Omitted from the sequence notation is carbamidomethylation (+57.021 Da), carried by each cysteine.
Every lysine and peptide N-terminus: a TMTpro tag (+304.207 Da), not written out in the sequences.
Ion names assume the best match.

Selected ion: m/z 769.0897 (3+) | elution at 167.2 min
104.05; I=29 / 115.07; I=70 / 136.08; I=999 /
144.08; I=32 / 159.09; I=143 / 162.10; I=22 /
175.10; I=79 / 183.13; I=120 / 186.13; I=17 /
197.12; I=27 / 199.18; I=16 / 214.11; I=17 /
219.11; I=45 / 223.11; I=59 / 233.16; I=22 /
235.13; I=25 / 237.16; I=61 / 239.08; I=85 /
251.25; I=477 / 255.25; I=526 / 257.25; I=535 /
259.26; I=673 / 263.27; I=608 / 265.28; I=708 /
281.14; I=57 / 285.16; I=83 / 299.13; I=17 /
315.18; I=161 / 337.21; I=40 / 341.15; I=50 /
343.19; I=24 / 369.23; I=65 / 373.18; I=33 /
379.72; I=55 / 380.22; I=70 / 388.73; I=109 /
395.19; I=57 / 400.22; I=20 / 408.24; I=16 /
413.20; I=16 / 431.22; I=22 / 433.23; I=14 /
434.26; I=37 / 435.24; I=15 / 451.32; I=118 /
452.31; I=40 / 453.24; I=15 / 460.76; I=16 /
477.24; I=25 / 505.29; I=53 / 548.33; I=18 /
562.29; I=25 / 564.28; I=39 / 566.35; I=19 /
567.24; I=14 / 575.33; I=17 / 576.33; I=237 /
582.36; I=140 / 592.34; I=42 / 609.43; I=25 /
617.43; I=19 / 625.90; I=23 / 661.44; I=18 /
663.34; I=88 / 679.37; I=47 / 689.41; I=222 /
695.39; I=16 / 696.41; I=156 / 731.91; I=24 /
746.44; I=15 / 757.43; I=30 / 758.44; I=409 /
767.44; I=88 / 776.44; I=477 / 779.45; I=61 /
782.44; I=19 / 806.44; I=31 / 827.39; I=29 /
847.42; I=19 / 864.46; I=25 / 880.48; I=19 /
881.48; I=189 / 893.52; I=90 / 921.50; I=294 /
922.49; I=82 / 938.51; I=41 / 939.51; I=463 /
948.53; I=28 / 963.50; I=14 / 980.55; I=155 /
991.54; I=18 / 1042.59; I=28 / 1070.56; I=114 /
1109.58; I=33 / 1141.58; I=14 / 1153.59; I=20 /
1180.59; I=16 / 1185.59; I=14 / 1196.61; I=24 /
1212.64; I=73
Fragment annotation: 104.05 (M immonium), 136.08 (Y immonium), 285.16 (internal VNA), 434.26 (b1), 451.32 (y1), 505.29 (b2), 548.33 (a3), 576.33 (b3), 582.36 (y2), 679.37 (y3-17), 689.41 (b4), 696.41 (y3), 758.44 (b5-18), 767.44 (y4), 776.44 (b5), 864.46 (y5-17), 881.48 (y5), 921.50 (b6-18), 939.51 (b6), 980.55 (y6), 1070.56 (b7), 1141.58 (b8), 1212.64 (b9)
Proposed sequence: EAALSYMAAIVNANMK - 99%
Mods: only the fixed ones | Formula: C89[13C]14H171N21[15N]4O29S2 | Mass error: +0.2 ppm | Backbone bonds with an ion: 15 of 15 | Protein's organism: Cricetulus griseus

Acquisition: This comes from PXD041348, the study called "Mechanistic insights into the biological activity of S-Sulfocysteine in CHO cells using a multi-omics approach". Taxonomy: Cricetulus griseus. Sample details: run type: fraction series; strain: CHO-K1 GS; material: cells; extract: tryptic peptides, high pH reversed-phase fraction; fraction: fraction 4. Cleavage enzyme: trypsin. The experiment used timsTOF Pro as its mass spectrometer.